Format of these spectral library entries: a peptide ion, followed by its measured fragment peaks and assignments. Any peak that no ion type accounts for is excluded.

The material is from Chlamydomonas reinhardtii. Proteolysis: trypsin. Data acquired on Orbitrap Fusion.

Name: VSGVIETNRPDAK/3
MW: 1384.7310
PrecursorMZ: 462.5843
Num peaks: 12
129.103 871 y(1)-18
147.113 544 y(1)
159.113 682 a(2)
187.107 231 b(2)
218.150 999 y(2)
226.118 146 b(3)-18
244.129 489 b(3)
522.277 555 y(9)^2
600.323 262 y(11)^2
801.420 656 y(7)
930.459 978 y(8)
1043.549 493 y(9)
Posterior probability: 99%

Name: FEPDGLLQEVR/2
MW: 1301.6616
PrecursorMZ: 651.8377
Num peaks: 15
101.071 161 imm(Q)
120.081 935 imm(F)
143.118 165 internal GL-28
171.113 128 internal GL
175.119 215 y(1)
249.122 696 a(2)
270.110 140 internal PDG
274.187 191 y(2)
277.118 194 b(2)
513.779 162 y(9)^2
531.288 416 y(4)
644.369 536 y(5)
814.481 776 y(7)
929.494 598 y(8)
1026.552 999 y(9)
Posterior probability: 99%